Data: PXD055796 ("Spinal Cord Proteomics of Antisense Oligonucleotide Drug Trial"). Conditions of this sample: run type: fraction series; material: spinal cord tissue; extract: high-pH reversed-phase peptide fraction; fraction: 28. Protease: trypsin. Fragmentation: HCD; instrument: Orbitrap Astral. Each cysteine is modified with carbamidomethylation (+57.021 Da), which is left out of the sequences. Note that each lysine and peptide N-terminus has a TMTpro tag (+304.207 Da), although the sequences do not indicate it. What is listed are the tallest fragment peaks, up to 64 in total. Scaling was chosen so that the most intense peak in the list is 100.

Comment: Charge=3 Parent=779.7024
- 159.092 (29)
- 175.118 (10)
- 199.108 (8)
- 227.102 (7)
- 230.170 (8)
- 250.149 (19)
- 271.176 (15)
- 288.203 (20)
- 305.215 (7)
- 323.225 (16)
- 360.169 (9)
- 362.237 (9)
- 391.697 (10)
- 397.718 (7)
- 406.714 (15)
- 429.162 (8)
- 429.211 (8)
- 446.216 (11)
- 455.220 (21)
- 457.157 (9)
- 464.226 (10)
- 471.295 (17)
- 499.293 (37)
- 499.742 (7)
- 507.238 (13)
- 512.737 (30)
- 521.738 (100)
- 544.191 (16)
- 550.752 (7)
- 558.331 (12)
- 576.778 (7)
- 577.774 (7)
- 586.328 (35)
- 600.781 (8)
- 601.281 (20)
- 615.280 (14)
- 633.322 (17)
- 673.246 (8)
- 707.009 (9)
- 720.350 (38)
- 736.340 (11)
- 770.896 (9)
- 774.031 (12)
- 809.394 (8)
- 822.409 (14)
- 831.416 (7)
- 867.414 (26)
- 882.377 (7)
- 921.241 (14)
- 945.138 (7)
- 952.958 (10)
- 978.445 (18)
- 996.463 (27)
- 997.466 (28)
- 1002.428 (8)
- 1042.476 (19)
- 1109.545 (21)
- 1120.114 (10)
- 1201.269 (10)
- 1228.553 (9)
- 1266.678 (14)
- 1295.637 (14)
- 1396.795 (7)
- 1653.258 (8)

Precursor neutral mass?
2336.085 Da, i.e. (m/z − 1.00728) × 3.

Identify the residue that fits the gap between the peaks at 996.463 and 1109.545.
Difference 113.082, in line with leucine or isoleucine (L/I) (residue mass 113.084).

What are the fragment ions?
175.118 = y1, 288.203 = y2, 633.322 = y5, 720.350 = y6, 867.414 = y7, 996.463 = y8, 1109.545 = y9, 1295.637 = y10, 362.237 = b1, 499.293 = b2, 250.149 = b2^2, 586.328 = b3, 406.714 = b5^2, 464.226 = b6^2, 1042.476 = b7, 521.738 = b7^2, 1228.553 = b8, 271.176 = y2-NH3, 978.445 = y8-H2O, 455.220 = b6-H2O^2, 512.737 = b7-H2O^2, 471.295 = a2, 558.331 = a3, 774.031 = parent-NH3^3, 199.108 = int(PE-CO), 227.102 = int(PE), 429.162 = int(SPED), 429.211 = int(WIE), 457.157 = int(PEDD), 159.092 = Imm-W, 305.215 = cleaved tag, 997.466 = y8 M+1

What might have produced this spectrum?
GHSPEDDWIEFSSEEIR (confident, 99%)